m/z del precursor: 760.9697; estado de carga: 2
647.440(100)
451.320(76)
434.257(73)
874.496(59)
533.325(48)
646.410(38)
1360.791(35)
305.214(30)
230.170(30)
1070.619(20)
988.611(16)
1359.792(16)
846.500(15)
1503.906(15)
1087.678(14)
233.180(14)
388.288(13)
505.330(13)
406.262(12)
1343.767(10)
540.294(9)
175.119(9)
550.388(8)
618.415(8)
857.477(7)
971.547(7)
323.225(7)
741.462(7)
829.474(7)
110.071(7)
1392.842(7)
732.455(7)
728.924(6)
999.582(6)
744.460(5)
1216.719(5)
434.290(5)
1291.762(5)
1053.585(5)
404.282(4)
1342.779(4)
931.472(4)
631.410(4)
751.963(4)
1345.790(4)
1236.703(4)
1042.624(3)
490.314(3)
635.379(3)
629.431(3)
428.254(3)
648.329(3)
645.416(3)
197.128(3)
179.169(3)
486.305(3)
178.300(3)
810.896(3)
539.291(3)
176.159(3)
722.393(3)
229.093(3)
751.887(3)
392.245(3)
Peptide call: (+304.21)-EVLNNPVK(+304.21)
Confidence: very strong
Molecular formula: C56[13C]14H119N13[15N]4O19
Calculated mass: 1519.9219 Da
Mass error: +1.9 ppm
Explained intensity: 67%
Backbone bonds with an ion: 6 of 7
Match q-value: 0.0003
Protein's organism: Mus musculus
Neutral mass: 1519.925 Da
Explained peaks:
- 197.128: int PV
- 229.093: int NN
- 305.214: whole tag
- 406.262: a1
- 434.257: b1
- 434.290: y1-NH3
- 451.320: y1
- 505.330: a2
- 533.325: b2
- 550.388: y2
- 618.415: a3
- 629.431: y3-H2O
- 646.410: b3
- 647.440: y3
- 744.460: y4-NH3
- 751.963: precursor-H2O++
- 846.500: a5
- 874.496: b5
- 971.547: b6
- 988.611: y6
- 1042.624: a7
- 1053.585: b7-NH3
- 1070.619: b7
- 1087.678: y7

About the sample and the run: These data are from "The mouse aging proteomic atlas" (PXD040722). This one is from Mus musculus. Experimental condition: strain: C57BL/6J; genotype: wild type; mixed in run: ages 6, 15, 24 and 30 months. Digested with trypsin. Tandem mass spectra were obtained on Orbitrap Fusion Lumos.